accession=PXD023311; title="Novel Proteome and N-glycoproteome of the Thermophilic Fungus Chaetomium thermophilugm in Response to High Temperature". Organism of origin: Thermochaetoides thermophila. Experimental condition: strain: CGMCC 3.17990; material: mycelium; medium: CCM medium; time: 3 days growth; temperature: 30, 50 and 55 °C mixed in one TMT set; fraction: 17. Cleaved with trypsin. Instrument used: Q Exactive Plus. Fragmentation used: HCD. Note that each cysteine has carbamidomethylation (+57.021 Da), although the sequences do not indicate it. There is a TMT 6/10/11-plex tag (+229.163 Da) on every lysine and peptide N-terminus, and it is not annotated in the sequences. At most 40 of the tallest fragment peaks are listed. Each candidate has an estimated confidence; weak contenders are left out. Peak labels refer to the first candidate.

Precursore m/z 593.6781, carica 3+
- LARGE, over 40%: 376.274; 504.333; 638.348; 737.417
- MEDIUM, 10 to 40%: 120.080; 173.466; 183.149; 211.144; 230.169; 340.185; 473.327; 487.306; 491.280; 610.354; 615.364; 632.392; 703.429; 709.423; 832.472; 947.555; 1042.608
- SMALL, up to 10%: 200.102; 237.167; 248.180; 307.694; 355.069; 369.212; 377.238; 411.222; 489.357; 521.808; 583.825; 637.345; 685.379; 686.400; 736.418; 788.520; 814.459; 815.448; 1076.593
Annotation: 376.274 -> y1+ +K; 504.333 -> y2+ +Q; 632.392 -> y3+ +Q; 703.429 -> y4+ +A; 832.472 -> y5+ +E; 1042.608 -> y7+ +PL; 521.808 -> y7++; 377.238 -> b1+ +F; 491.280 -> b2+ +N; 638.348 -> b3+ +F; 737.417 -> b4+ +V; 947.555 -> b6+ +PL; 1076.593 -> b7+ +E; 487.306 -> y2-NH3+; 615.364 -> y3-NH3+; 686.400 -> y4-NH3+; 814.459 -> y5-H2O+; 815.448 -> y5-NH3+; 610.354 -> a3+; 709.423 -> a4+; 183.149 -> int PL-CO; 200.102 -> int AQ; 211.144 -> int PL; 340.185 -> int PLE; 411.222 -> int PLEA; 120.080 -> immonium F; 230.169 -> tag ion
Top hit: FNFVPLEAQQK 0.99
Modified residues: only the fixed ones; Calculated mass: 1778.0133 Da; Bond coverage: 9 of 10; Protein: 3-oxoacyl-[acyl-carrier-protein] synthase (CTHT_0025110, G0S5Q6); Organism: Chaetomium thermophilum; Order taken from the database: P5-L6